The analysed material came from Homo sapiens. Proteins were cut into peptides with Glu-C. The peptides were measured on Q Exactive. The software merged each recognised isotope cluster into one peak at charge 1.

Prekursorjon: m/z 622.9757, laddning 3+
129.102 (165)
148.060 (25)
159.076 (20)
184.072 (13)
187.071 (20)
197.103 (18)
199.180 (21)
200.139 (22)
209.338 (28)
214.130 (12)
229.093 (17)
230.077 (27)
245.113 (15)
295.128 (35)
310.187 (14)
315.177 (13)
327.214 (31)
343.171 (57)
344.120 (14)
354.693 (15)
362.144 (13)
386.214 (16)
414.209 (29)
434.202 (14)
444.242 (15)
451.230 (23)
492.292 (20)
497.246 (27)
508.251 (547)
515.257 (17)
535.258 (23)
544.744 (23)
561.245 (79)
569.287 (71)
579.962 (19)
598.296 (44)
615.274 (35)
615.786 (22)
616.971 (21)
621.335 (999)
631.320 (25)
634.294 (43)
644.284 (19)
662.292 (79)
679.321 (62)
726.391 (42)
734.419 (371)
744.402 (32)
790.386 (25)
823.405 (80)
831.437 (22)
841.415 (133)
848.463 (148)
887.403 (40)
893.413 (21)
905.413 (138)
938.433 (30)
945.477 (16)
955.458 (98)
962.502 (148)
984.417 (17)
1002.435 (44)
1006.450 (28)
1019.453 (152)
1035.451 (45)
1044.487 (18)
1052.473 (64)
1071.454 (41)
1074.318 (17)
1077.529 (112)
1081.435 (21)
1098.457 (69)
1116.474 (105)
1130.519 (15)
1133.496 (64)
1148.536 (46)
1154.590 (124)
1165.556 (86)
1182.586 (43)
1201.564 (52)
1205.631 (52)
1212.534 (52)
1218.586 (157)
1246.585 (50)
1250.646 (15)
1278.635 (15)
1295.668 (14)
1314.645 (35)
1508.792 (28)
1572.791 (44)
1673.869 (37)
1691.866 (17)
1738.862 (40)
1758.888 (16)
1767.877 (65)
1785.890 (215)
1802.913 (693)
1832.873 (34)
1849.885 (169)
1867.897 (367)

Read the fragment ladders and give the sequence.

Precursor m/z 622.9757 at 3+ works out to 1865.905 Da neutral mass.

y series, read from the C-terminus, starting from water plus a proton (19.018):
y1 148.060: +129.042 = E
y2 295.128: +147.068 = F
y3 451.230: +156.102 = R
y4 508.251: +57.021 = G
y5 621.335: +113.084 = L/I
y6 734.419: +113.084 = L/I
y7 848.463: +114.044 = N
y8 962.502: +114.039 = N
y9 1077.529: +115.027 = D
y10 1205.631: +128.102 = K
The gap from the last y ion to the whole peptide (MH+) is 661.28, which corresponds to a gap that this step does not resolve

The b series is read from the N-terminus and starts from a proton (1.007):
b? 187.071: +186.064 = a gap, perhaps W, or A + D, or E + G
b? 343.171: +156.100 = R
b? 414.209: +71.038 = A
b? 561.245: +147.036 = M(+15.99)
b? 662.292: +101.047 = T
b? 790.386: +128.094 = K
b? 905.413: +115.027 = D
b? 1019.453: +114.040 = N
b? 1133.496: +114.043 = N
b? 1246.585: +113.089 = L/I
b? 1572.791: +326.206 = a gap that this step does not resolve
Step from the last b ion to MH+ less water: 276.11 = a gap, perhaps E + F

These steps get as far as {186.064}RAM(+15.99)TKDNNLLGRFE, leaving the gaps open. I and L are not distinguished.

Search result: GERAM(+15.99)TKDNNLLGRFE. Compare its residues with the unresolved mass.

The gap of 186.064 is GE, calculated 186.064.
Its calculated mass is 1865.905 Da, and the precursor gives 1865.905.

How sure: 99%
Ions assigned: [(148.060, "y1"), (295.128, "y2"), (451.230, "y3"), (508.251, "y4"), (621.335, "y5"), (734.419, "y6"), (848.463, "y7"), (962.502, "y8"), (1077.529, "y9"), (1205.631, "y10"), (187.071, "b2"), (343.171, "b3"), (414.209, "b4"), (561.245, "b5"), (662.292, "b6"), (790.386, "b7"), (905.413, "b8"), (1019.453, "b9"), (1133.496, "b10"), (1246.585, "b11"), (1572.791, "b14"), (434.202, "y3-NH3"), (831.437, "y7-NH3"), (945.477, "y8-NH3"), (497.246, "b5-CH4SO"), (598.296, "b6-CH4SO"), (644.284, "b6-H2O"), (726.391, "b7-CH4SO"), (841.415, "b8-CH4SO"), (887.403, "b8-H2O"), (955.458, "b9-CH4SO"), (1002.435, "b9-NH3"), (1116.474, "b10-NH3"), (1182.586, "b11-CH4SO"), (1295.668, "b12-CH4SO"), (1508.792, "b14-CH4SO"), (159.076, "a2"), (315.177, "a3"), (386.214, "a4"), (634.294, "a6"), (1218.586, "a11"), (616.971, "p-H2O^3+"), (214.130, "GR internal"), (229.093, "NN internal"), (230.077, "DN internal"), (327.214, "LGR internal"), (344.120, "DNN internal")]